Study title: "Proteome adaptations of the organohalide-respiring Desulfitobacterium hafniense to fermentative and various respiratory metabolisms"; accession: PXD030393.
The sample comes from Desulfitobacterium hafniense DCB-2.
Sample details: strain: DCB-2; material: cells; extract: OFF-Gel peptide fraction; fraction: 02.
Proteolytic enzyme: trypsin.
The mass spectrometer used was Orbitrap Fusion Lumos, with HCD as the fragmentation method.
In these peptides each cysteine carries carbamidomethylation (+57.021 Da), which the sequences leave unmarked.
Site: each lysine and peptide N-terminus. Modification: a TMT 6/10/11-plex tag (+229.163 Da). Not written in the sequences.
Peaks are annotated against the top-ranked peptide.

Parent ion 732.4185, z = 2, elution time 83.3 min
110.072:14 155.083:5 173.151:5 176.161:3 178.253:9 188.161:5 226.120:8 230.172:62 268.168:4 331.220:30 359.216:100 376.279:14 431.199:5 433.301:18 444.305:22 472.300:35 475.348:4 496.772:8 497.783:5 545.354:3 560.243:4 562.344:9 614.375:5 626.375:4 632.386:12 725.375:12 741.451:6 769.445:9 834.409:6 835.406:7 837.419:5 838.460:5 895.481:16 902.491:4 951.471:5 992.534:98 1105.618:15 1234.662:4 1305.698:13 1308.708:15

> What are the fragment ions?
  359.216 b1
  992.534 y7
  230.172 cleaved tag
  472.300 b2
  331.220 a1
  444.305 a2
  433.301 y2
  895.481 y6
  1105.618 y8
  376.279 y1
  725.375 y4
  562.344 y3
  496.772 y7 2+
  838.460 y5
  431.199 internal PGLM[Dioxidation]
  155.083 internal PG
  560.243 internal PGLM[Dioxidation]E
  626.375 b4
  268.168 internal IPG
  902.491 b6

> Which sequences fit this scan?
EIPGLM[Dioxidation]EGK
Match probability: 90%
Other candidates: -

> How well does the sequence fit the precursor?
The calculated m/z equals 732.4126; accordingly, the error equals +8.0 ppm.

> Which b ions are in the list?
b1, b2, b4 and b6.

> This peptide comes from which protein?
Putative K(+)-stimulated pyrophosphate-energized sodium pump (hppA, B8FXV7), residues 535 to 543.